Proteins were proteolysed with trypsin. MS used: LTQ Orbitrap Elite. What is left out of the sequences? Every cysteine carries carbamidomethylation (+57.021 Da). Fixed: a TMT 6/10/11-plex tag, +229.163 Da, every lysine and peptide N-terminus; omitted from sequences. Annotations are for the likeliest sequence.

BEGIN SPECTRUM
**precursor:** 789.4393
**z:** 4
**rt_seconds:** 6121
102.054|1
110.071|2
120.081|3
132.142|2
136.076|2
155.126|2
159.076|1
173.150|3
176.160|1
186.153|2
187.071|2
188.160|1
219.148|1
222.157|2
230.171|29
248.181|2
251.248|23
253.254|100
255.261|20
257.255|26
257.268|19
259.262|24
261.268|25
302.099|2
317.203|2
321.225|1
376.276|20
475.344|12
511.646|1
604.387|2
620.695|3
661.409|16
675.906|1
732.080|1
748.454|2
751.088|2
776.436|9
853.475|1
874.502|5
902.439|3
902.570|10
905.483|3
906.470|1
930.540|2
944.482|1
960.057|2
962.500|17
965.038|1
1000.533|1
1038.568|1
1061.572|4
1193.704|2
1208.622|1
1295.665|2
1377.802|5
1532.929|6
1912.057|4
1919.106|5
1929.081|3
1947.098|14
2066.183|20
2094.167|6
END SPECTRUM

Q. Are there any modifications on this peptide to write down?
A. No modification to report.

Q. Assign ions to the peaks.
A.
230.171  intact tag
376.276  y1
2066.183  a13
962.500  y7
661.409  y4
1947.098  b12
475.344  y2
902.570  b4
776.436  y5
2094.167  b13
1532.929  b8
1919.106  a12
1061.572  y8
120.081  Imm-F
1929.081  b12-H2O
620.695  b11(3+)
905.483  y6
604.387  y3
317.203  b1
302.099  internal DEG
930.540  b11(2+)
1295.665  y10
102.054  Imm-E
944.482  y7-H2O
511.646  b8(3+)

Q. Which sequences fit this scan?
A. SLKDEGSKPTESFVGEDGEVK, 0.99

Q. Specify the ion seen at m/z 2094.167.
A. m/z 2094.167 is labelled b13, which refers to the first 13 residues (SLKDEGSKPTESF), charge 1+.

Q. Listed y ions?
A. y1, y2, y3, y4, y5, y6, y7, y8 and y10.

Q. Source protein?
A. Probable glutamine--tRNA ligase (MGAL_10B092239B, A0A8B6FWA8), residues 215 to 235.